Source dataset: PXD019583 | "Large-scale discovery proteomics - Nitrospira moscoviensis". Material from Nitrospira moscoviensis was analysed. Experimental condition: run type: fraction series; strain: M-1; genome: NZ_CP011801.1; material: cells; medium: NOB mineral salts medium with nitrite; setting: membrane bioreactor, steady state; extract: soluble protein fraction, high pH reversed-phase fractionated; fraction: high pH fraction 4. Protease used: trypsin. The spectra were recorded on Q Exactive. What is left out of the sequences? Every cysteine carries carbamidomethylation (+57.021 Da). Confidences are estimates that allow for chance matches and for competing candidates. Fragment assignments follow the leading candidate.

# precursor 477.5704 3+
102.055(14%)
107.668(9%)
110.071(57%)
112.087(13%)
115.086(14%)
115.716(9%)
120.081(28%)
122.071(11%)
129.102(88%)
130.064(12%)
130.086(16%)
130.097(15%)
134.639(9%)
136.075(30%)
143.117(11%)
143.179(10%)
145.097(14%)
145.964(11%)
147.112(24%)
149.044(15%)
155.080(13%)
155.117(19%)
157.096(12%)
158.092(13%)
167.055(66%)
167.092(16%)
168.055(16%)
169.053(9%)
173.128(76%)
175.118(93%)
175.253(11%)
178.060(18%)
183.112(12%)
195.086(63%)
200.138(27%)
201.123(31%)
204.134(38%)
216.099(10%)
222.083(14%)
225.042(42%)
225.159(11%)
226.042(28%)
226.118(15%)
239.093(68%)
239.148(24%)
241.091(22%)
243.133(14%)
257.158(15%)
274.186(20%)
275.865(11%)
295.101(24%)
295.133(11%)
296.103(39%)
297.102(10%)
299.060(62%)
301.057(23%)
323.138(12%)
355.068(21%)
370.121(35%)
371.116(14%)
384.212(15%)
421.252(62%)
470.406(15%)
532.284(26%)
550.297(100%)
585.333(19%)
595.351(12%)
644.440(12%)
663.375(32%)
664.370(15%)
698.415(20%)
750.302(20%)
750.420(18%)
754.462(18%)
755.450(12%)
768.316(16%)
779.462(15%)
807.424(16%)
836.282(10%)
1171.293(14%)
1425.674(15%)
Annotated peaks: 175.118 (y1) | 274.186 (y2) | 421.252 (y3) | 550.297 (y4) | 663.375 (y5) | 750.420 (y6) | 807.424 (y7) | 195.086 (b2) | 768.316 (b9) | 158.092 (y1-NH3) | 257.158 (y2-NH3) | 532.284 (y4-H2O) | 750.302 (b9-H2O) | 167.092 (a2) | 102.055 (imm(E)) | 110.071 (imm(H)) | 112.087 (imm(R-NH3)) | 120.081 (imm(F))
Possible sequences:
1) GHPSSSAGSLEFVR - 99%
PTMs: none; Formula: C61H95N19O21; Mass error: -3.9 ppm; Matched intensity: 32%; Backbone bonds with an ion: 8 of 13; From protein: Putative 4'-phosphopantetheinyl transferase HetI (NITMOv2_2460, A0A0K2GD50); Position in protein: 2-15; Protein's organism: Nitrospira moscoviensis; Neutral mass: 1429.689 Da; Residues the ladder does not order: G1-H2, P3-A7